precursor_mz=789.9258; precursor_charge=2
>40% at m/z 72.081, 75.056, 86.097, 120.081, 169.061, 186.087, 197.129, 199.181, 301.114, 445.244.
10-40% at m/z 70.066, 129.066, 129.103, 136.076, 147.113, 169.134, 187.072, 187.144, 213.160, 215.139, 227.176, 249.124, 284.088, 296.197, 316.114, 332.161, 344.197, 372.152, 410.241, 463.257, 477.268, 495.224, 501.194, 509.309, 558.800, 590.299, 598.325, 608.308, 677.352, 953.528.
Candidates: {"ITFTYPVLNHAFR": 0.90}
PTMs: none
Elemental formula: C76H111N19O18
Calculated mass: 1577.8354 Da
Error: +1.0 ppm
Share of listed intensity explained: 47%
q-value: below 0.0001
Species: Cryptococcus neoformans
Order not shown by the fragments: I1-T2, F3-T4, P6-R13
Explained peaks:
- 953.528: y8
- 477.268: y8(2+)
- 558.800: y9(2+)
- 215.139: b2
- 463.257: b4
- 197.129: b2-H2O
- 344.197: b3-H2O
- 445.244: b4-H2O
- 608.308: b5-H2O
- 187.144: a2
- 213.160: internal VL
- 249.124: internal TF
- 70.066: imm P
- 72.081: imm V
- 86.097: imm L/I
- 120.081: imm F
- 136.076: imm Y

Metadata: The sample under study is from Cryptococcus neoformans VNI. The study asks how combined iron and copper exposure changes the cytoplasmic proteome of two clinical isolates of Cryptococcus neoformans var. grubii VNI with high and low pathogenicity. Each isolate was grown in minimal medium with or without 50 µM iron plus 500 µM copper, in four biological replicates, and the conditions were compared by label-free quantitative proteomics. Sample conditions: strain: clinical isolate 2807 (VNI); material: cytoplasmic protein extract of yeast cells; medium: minimal medium. Digestion: trypsin. The mass spectrometer used for acquisition was Q Exactive HF.